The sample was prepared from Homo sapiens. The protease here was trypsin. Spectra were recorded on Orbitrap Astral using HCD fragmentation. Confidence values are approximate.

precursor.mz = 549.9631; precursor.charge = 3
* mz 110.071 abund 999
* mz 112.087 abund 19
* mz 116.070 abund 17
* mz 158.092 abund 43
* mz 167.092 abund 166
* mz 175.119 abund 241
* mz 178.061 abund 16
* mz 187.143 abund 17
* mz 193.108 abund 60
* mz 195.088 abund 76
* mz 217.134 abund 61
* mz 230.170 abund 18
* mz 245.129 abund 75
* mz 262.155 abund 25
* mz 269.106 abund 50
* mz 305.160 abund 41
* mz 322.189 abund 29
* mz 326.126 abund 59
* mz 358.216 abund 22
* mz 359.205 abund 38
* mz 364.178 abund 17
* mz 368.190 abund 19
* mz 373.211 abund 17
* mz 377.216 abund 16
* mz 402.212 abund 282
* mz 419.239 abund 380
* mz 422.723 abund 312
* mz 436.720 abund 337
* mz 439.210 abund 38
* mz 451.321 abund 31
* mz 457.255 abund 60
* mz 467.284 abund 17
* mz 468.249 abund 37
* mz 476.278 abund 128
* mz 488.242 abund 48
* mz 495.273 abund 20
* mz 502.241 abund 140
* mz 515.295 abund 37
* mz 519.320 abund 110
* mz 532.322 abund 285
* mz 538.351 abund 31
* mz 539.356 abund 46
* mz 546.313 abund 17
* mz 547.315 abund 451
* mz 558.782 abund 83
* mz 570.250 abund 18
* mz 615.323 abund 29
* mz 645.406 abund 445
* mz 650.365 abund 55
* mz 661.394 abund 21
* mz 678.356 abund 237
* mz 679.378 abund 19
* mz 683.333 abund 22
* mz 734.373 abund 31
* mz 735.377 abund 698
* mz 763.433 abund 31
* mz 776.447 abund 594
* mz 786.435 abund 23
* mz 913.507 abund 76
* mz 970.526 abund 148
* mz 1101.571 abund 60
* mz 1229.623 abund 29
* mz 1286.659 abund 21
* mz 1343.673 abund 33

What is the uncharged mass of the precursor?
The neutral mass is 1646.867 Da, from (m/z − 1.00728) × 3.

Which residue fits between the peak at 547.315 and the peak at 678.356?
The residue mass of methionine (M) is 131.040, which matches the gap of 131.041.

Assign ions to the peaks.
y1 +R (175.119), y2 +F (322.189), y3 +P (419.239), y4 +L (532.322), y5 +L (645.406), y6 +M (776.447), y7 +H (913.507), y7++ (457.255), y8 +G (970.526), y9 +M (1101.571), b3 +[TMTpro]-GGG (476.278), b4 +A (547.315), b5 +M (678.356), b6 +G (735.377), b7++ +H (436.720), b8++ +M (502.241), b9++ +L (558.782), b10++ +L (615.323), y1-NH3 (158.092), y2-NH3 (305.160), y3-NH3 (402.212), y4-NH3 (515.295), a4 (519.320), GH-CO internal (167.092), GH internal (195.088), ML-CO internal (217.134), ML internal (245.129), HM internal (269.106), MGH internal (326.126), MLL internal (358.216), GHML internal (439.210), HMLL internal (495.273), immonium H (110.071), immonium R-NH3 (112.087)

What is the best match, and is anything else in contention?
[TMTpro]-GGGAMGHMLLPFR, probability 99%

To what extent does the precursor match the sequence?
We calculate m/z 549.9643, so the error is -2.1 ppm.